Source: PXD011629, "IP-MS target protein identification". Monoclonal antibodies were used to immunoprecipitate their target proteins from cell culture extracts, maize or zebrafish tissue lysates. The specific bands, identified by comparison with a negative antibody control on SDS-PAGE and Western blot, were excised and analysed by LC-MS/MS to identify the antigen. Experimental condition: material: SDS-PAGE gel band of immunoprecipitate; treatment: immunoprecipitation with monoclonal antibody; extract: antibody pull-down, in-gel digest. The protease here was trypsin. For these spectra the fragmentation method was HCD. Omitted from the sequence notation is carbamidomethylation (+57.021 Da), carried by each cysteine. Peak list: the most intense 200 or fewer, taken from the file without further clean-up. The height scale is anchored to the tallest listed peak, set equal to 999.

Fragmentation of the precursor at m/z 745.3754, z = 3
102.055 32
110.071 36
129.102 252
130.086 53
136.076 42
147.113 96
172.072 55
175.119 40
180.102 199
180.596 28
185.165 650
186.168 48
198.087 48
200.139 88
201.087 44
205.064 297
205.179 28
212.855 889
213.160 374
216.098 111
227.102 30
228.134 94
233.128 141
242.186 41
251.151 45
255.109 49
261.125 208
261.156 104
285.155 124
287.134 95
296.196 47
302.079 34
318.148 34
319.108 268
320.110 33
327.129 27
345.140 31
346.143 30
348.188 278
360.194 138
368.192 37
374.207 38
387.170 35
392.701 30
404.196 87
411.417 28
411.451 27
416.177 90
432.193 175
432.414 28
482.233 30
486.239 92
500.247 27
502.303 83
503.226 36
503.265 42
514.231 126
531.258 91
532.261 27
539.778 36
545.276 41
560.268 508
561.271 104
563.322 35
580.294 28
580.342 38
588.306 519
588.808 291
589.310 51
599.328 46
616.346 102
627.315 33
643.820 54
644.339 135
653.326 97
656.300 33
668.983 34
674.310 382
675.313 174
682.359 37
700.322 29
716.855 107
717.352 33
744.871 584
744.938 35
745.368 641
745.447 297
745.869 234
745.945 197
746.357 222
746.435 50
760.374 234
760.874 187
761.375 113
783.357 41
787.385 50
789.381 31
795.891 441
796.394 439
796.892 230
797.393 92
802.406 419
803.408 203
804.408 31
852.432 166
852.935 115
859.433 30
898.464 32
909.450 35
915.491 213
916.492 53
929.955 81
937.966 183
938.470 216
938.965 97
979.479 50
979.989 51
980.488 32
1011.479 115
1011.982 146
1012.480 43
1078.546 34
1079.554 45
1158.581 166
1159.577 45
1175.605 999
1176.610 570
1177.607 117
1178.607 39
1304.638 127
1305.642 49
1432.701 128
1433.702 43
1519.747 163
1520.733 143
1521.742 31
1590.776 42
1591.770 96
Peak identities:
147.11,y1
261.16,y2
348.19,y3
560.27,y5
674.31,y6
915.49,y8
1078.55,y9
539.78,y9^2+
1175.61,y10
588.31,y10^2+
1304.64,y11
716.86,y13^2+
1519.75,y14
760.37,y14^2+
1590.78,y15
795.89,y15^2+
852.43,y16^2+
909.45,y17^2+
937.97,y18^2+
1011.48,y19^2+
213.16,b2
360.19,b3
531.26,b5
644.34,b6
802.41,b8
859.43,b9
1432.70,b14
129.10,y1-H2O
130.09,y1-NH3
656.30,y6-H2O
392.70,y7-H2O^2+
898.46,y8-NH3
1158.58,y10-NH3
643.82,y11-H2O^2+
787.39,y15-NH3^2+
979.48,y19-CH4SO^2+
296.20,b3-CH4SO
514.23,b5-NH3
580.34,b6-CH4SO
627.32,b6-NH3
185.17,a2
503.27,a5
616.35,a6
172.07,int(GN)
198.09,int(ASG-H2O)
200.14,int(NI-CO)
201.09,int(AE)
205.06,int(M(+15.99)G)
216.10,int(ASG)
227.10,int(EP)
228.13,int(NI)
242.19,int(IK)
261.13,int(LM(+15.99))
285.16,int(GNI)
287.13,int(ASGA)
318.15,int(LM(+15.99)G)
319.11,int(M(+15.99)GN)
327.13,int(NPD)
345.14,int(SGAE)
374.21,int(PYI)
432.19,int(LM(+15.99)GN)
502.30,int(PYIK)
102.06,E immonium
136.08,Y immonium
186.17,a2 iso1
320.11,int(M(+15.99)GN) iso1
532.26,b5 iso1
561.27,y5 iso1
588.81,y10^2+ iso1
589.31,y10^2+ iso2
675.31,y6 iso1
717.35,y13^2+ iso1
760.87,y14^2+ iso1
761.38,y14^2+ iso2
796.39,y15^2+ iso1
796.89,y15^2+ iso2
797.39,y15^2+ iso3
803.41,b8 iso1
804.41,b8 iso2
852.94,y16^2+ iso1
916.49,y8 iso1
938.47,y18^2+ iso1
938.97,y18^2+ iso2
979.99,y19-CH4SO^2+ iso1
980.49,y19-CH4SO^2+ iso2
1011.98,y19^2+ iso1
1012.48,y19^2+ iso2
1079.55,y9 iso1
1159.58,y10-NH3 iso1
1176.61,y10 iso1
1177.61,y10 iso2
1178.61,y10 iso3
1305.64,y11 iso1
1433.70,b14 iso1
Proposed peptide: VLM(+15.99)GNIASGAEPYIKNPDSNK (very strong, 99%)
Modifications: oxidation on M3; Formula: C96H156N26O33S; Intensity explained: 73%; Cleavages seen: 18 of 20; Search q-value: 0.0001; From protein: Dedicator of cytokinesis protein 10 (DOCK10, Q96BY6); Protein positions: 514-534; Observed mass: 2233.104 Da; Order not fixed by the main ion series: V1-L2, P17-D18